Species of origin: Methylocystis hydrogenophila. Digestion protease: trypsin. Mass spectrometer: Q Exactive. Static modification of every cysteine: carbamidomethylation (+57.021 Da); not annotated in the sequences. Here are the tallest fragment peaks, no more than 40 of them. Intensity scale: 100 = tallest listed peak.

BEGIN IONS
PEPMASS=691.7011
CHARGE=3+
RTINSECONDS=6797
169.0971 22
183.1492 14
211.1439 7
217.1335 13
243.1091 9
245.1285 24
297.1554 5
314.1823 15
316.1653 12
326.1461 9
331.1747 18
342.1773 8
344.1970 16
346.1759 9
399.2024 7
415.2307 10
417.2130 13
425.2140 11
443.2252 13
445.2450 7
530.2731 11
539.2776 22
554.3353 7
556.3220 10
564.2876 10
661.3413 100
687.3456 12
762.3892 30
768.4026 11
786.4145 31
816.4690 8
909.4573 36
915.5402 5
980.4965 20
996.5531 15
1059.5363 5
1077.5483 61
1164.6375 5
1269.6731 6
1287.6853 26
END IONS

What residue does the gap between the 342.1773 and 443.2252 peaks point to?
That is a gap of 101.0479, so it matches threonine (T) (residue mass 101.0477).

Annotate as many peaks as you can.
564.2876 -> y5, 661.3413 -> y6, 331.1747 -> y6^2+, 762.3892 -> y7, 909.4573 -> y8, 980.4965 -> y9, 1077.5483 -> y10, 539.2776 -> y10^2+, 1287.6853 -> y12, 243.1091 -> b4, 342.1773 -> b5, 443.2252 -> b6, 687.3456 -> b8, 786.4145 -> b9, 996.5531 -> b11, 1164.6375 -> b13, 1059.5363 -> y10-H2O, 530.2731 -> y10-H2O^2+, 1269.6731 -> y12-H2O, 425.2140 -> b6-H2O, 768.4026 -> b9-H2O, 314.1823 -> a5, 415.2307 -> a6, 169.0971 -> int(PA), 183.1492 -> int(PL-CO), 211.1439 -> int(PL), 217.1335 -> int(PF-CO), 245.1285 -> int(PF), 316.1653 -> int(PAF), 344.1970 -> int(PFV), 346.1759 -> int(TPF), 417.2130 -> int(PAFT), 445.2450 -> int(VTPF), 554.3353 -> int(PFVPL)

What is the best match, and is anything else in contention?
AGGGVTPFVPLPAFTPFQGGR
P(correct): 0.99

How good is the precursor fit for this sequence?
The expected m/z is 691.7021, making the error -1.4 ppm.

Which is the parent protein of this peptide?
Protein HflK (hflK, A0ABX6EL33, Methylocystis rosea), residues 362 to 382.